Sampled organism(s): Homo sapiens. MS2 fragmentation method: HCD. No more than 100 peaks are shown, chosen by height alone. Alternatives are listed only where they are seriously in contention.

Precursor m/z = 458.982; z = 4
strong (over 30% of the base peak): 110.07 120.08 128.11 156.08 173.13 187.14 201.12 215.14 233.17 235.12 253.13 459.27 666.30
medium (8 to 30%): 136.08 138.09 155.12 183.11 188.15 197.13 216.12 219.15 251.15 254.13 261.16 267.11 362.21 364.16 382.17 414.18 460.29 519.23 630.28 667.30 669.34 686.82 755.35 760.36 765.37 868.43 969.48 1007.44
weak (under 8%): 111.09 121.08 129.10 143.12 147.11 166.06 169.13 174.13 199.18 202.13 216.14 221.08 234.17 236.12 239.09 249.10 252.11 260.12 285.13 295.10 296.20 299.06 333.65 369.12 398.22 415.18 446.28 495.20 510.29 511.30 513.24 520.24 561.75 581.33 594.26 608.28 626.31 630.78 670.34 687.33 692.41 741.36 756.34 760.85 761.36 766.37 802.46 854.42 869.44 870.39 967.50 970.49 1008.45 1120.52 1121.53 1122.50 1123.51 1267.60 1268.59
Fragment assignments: immonium H (110.07); immonium F (120.08); immonium F M+1 (121.08); y1 (156.08); a2 (173.13); a2 M+1 (174.13); b2-18 (183.11); TL-28 internal (187.14); TL-28 internal M+1 (188.15); TL-18 internal (197.13); b2 (201.12); b2 M+1 (202.13); TL internal (215.14); TL internal M+1 (216.14); LF-28 internal (233.17); LF-28 internal M+1 (234.17); y2-18 (235.12); y2-18 M+1 (236.12); HE-18 internal (249.10); LH internal (251.15); HN internal (252.11); y2 (253.13); y2 M+1 (254.13); y4(2+) (260.12); LF internal (261.16); HE internal (267.11); FH internal (285.13); b3-18 (296.20); y5(2+) (333.65); TLF internal (362.21); y3-18 (364.16); y3 (382.17); FLH internal (398.22); FHE internal (414.18); FHE internal M+1 (415.18); HNNE internal (495.20); LFLH internal (511.30); y4 (519.23); y4 M+1 (520.24); y9(2+) (561.75); y10(2+) (630.28); y10(2+) M+1 (630.78); y5 (666.30); y5 M+1 (667.30); y11(2+) (686.82); y11(2+) M+1 (687.33); y12(2+) (760.36); y12(2+) M+1 (760.85); y12(2+) M+2 (761.36); y6 (765.37); y6 M+1 (766.37); y9 (1122.50); y9 M+1 (1123.51)
Best match: VTLFLHNNEVFHEPH (99%)
Molecular formula: C85H121N23O23; Explained intensity: 70%; Backbone bonds with an ion: 11 of 14; Organism: Homo sapiens; Neutral mass: 1831.899 Da